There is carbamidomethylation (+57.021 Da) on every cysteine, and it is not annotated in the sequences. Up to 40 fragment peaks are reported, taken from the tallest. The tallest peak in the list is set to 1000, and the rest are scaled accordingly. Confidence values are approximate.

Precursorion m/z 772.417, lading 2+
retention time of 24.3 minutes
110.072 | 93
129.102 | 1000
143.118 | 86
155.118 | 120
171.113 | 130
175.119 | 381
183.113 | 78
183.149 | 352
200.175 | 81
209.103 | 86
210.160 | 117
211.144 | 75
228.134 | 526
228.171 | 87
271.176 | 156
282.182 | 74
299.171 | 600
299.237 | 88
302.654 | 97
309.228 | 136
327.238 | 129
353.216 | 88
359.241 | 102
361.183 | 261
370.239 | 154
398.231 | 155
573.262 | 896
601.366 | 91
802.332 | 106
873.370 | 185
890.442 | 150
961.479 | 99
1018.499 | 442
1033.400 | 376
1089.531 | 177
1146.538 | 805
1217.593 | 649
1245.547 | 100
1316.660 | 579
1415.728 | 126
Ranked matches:
- KVVAGAGACEIELAR - confident, 99%
Calculated mass: 1542.8188 Da | Share of listed intensity explained: 36% | Bond coverage: 10 of 14 | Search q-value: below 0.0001 | Organism: Echinococcus multilocularis | Precursor neutral mass: 1542.819 Da | Order not fixed by the main ion series: A4-G5, C9-E10, I11-E12, L13-A14
Marked peaks: 175.119 -> y1, 359.241 -> y3, 601.366 -> y5, 890.442 -> y7, 961.479 -> y8, 1018.499 -> y9, 1089.531 -> y10, 1217.593 -> y12, 1316.660 -> y13, 1415.728 -> y14, 228.171 -> b2, 327.238 -> b3, 210.160 -> b2-H2O, 211.144 -> b2-NH3, 309.228 -> b3-H2O, 200.175 -> a2, 143.118 -> int VA-CO, 171.113 -> int VA
Another precursor seems to contribute: AGVAVICANDPDADR/2 at m/z 772.36, with 228.134 -> b3, 299.171 -> b4, 361.183 -> y3, 573.262 -> y5, 802.332 -> y7, 873.370 -> y8, 1033.400 -> y9, 1245.547 -> y11

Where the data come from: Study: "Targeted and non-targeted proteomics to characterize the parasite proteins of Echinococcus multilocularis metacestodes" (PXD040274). organism=Echinococcus multilocularis. Recorded for this sample: material: metacestode vesicle tissue; method: nanoLC C18, Q Exactive, data-dependent label-free. The digesting enzyme was trypsin. MS/MS fragmentation: HCD.